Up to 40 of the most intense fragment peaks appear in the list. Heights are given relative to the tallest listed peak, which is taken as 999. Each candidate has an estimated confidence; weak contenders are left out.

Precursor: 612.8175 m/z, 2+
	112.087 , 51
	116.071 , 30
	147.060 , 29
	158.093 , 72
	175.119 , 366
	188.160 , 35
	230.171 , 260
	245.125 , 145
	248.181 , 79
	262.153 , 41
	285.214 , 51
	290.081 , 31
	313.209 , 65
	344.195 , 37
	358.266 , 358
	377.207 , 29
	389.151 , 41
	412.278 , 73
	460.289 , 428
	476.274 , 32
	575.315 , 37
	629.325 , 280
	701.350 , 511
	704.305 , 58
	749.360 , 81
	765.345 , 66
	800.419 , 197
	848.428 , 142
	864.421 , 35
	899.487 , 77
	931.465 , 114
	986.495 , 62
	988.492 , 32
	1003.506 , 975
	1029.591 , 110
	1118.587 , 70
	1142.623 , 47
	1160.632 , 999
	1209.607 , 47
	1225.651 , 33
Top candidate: [+229.1629]-M[+15.9949]VC[+71.0371]DVVSR
Estimated confidence: 99%
PTMs: a TMT 6/10/11-plex tag on the N-terminus, oxidation on M1 and propionamide on C3 | Calculated mass: 1223.6205 Da | Mass error: -0.1 ppm | Intensity explained: 44% | Backbone bonds with an ion: 7 of 7 | Taxon: Mus musculus | Precursor neutral mass: 1223.620 Da
Peaks accounted for:
112.087 → immonium R-NH3
158.093 → y1-NH3
175.119 → y1
230.171 → tag ion
245.125 → y2-NH3
262.153 → y2
344.195 → y3-NH3
377.207 → b1
389.151 → internal VC[+71.0371]D
412.278 → b2-CH4SO
460.289 → y4
476.274 → b2
575.315 → y5
701.350 → b4-CH4SO
749.360 → y6
765.345 → b4
800.419 → b5-CH4SO
848.428 → y7
864.421 → b5
899.487 → b6-CH4SO

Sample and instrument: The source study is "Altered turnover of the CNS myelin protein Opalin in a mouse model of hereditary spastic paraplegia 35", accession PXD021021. organism=Mus musculus. Sample conditions: material: brain myelin; mixed conditions: wild type and FA2H knockout at 6, 13 and 17 months. Digestion was done with trypsin. MS/MS acquired on LTQ Orbitrap Velos. Fragment m/z values are singly charged equivalents where a charge could be assigned, and as recorded otherwise.